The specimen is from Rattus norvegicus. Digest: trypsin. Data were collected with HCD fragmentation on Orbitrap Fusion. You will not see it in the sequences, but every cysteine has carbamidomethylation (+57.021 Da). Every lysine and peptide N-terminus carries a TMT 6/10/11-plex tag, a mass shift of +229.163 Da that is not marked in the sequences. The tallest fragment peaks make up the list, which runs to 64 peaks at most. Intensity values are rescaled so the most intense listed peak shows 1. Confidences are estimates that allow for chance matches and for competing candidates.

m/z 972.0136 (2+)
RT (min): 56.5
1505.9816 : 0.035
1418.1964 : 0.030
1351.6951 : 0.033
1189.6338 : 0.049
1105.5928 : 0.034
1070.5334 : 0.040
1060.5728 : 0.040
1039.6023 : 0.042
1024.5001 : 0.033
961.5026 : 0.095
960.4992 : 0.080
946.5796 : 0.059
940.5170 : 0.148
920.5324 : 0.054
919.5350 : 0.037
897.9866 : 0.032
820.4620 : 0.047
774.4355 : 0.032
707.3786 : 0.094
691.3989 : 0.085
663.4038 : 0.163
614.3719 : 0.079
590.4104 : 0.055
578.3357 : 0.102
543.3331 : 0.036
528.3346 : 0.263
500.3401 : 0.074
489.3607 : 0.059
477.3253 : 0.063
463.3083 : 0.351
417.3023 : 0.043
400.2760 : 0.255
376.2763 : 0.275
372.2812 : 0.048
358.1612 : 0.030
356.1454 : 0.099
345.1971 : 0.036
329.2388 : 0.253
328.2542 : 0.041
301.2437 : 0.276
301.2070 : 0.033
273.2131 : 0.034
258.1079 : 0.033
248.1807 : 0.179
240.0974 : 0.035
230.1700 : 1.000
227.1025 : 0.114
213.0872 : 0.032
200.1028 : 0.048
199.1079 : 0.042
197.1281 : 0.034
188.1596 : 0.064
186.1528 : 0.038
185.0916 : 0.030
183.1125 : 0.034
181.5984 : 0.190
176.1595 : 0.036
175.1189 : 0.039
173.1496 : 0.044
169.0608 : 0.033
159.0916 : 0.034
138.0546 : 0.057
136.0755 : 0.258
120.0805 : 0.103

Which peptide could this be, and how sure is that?
VAQYM[Oxidation]ADVLEDSK (confident, 99%)

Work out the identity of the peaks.
136.0755 immonium Y, 230.1700 tag ion, 301.2437 a1, 329.2388 b1, 358.1612 int LED, 372.2812 a2, 376.2763 y1, 400.2760 b2, 463.3083 y2, 500.3401 a3, 528.3346 b3, 578.3357 y3, 663.4038 a4, 691.3989 b4, 707.3786 y4, 774.4355 b5-CH4SO, 820.4620 y5, 919.5350 y6, 960.4992 b7-CH4SO, 961.5026 b7-CH4SO iso1, 1024.5001 b7, 1105.5928 y8, 1351.6951 y10-CH4SO

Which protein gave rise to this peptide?
V-type proton ATPase subunit C 1 (Atp6v1c1, Q5FVI6), residues 72 to 84.

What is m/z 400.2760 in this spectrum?
At m/z 400.2760: b2, corresponding to the first 2 residues (VA), charge 1+.